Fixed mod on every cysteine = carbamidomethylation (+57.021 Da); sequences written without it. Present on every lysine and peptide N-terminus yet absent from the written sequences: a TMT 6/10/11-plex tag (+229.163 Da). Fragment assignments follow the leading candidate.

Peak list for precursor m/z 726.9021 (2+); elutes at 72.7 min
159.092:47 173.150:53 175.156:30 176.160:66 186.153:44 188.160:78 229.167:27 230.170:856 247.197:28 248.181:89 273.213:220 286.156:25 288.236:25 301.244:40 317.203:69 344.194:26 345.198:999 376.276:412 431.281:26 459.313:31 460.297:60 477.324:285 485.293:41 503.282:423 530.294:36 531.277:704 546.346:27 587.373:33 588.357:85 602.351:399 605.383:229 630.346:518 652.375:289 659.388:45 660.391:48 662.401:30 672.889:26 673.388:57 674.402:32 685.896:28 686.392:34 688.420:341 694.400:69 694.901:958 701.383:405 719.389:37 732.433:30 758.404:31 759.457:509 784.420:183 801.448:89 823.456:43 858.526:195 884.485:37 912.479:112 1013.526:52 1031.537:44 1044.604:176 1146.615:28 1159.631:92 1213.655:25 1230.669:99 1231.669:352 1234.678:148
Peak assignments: {"376.276": "y(1)", "477.324": "y(2)", "605.383": "y(3)", "823.456": "y(5)", "345.198": "b(1)", "531.277": "b(2)", "630.346": "b(3)", "701.383": "b(4)", "459.313": "y(2)-H2O", "460.297": "y(2)-NH3", "587.373": "y(3)-H2O", "588.357": "y(3)-NH3", "688.420": "y(4)-CH4SO", "759.457": "y(5)-CH4SO", "858.526": "y(6)-CH4SO", "1044.604": "y(7)-CH4SO", "784.420": "b(5)-CH4SO", "912.479": "b(6)-CH4SO", "1013.526": "b(7)-CH4SO", "317.203": "a(1)", "503.282": "a(2)", "602.351": "a(3)", "673.388": "a(4)", "694.901": "precursor-CH4SO++", "286.156": "internal WV", "159.092": "imm(W)", "230.170": "cleaved tag"}
Candidates:
1. DWVAM(ox)QTK: high
Theoretical neutral mass: 1451.7848 Da
Precursor mass error: +3.3 ppm
Intensity explained: 77%
Cleavages seen: 7 of 7
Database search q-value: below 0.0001
Source protein: Cytochrome c oxidase subunit 4 isoform 1, mitochondrial (Cox4i1, P19783)
Protein's organism: Mus musculus
Measured neutral mass: 1451.790 Da
Stretches of unproven order: none

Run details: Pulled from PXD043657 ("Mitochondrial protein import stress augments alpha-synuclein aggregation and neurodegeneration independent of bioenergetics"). The sample comes from Mus musculus. Recorded for this sample: material: spinal cord, Triton X-100 insoluble fraction; extract: 0.5% Triton X-100 insoluble fraction. The digesting enzyme was trypsin. Instrument | Orbitrap Fusion Lumos.